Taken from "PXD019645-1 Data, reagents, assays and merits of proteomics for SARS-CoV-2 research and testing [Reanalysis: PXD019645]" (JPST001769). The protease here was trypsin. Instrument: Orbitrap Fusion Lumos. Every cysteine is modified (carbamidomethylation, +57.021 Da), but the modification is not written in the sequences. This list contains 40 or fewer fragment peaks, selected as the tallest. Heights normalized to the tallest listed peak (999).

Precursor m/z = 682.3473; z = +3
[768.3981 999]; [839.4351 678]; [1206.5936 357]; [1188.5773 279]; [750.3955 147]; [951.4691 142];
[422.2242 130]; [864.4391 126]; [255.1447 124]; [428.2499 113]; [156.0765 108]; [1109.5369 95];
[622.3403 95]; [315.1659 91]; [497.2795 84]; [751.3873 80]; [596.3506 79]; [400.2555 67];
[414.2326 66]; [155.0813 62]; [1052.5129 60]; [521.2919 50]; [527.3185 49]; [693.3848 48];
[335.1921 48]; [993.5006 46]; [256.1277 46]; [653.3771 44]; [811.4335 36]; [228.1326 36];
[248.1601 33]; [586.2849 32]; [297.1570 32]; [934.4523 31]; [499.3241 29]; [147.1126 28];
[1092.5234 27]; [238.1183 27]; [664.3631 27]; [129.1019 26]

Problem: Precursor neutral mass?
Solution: Result 2044.020 Da; calc: (m/z − 1.00728) × 3.

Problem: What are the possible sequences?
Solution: RPVSGVGDAPGTSNGATVSSTK (confident, 99%)

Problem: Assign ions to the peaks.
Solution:
129.1019: y(1)-18
147.1126: y(1)
155.0813: PG internal
238.1183: PGT-18 internal
248.1601: y(2)
256.1277: PGT internal
335.1921: y(3)
422.2242: y(4)
497.2795: b(5)
521.2919: y(5)
596.3506: b(6)
622.3403: y(6)
653.3771: b(7)
750.3955: y(8)
768.3981: b(8)
839.4351: b(9)
864.4391: y(9)
934.4523: y(10)-17
951.4691: y(10)
993.5006: b(11)
1052.5129: y(11)
1092.5234: y(12)-17
1109.5369: y(12)
1188.5773: y(13)-18
1206.5936: y(13)

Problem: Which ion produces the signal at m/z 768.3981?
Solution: At m/z 768.3981: b(8), corresponding to the first 8 residues (RPVSGVGD), charge 1+.

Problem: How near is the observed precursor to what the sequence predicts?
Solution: The deviation from the calculated m/z of 682.3468 is +0.8 ppm.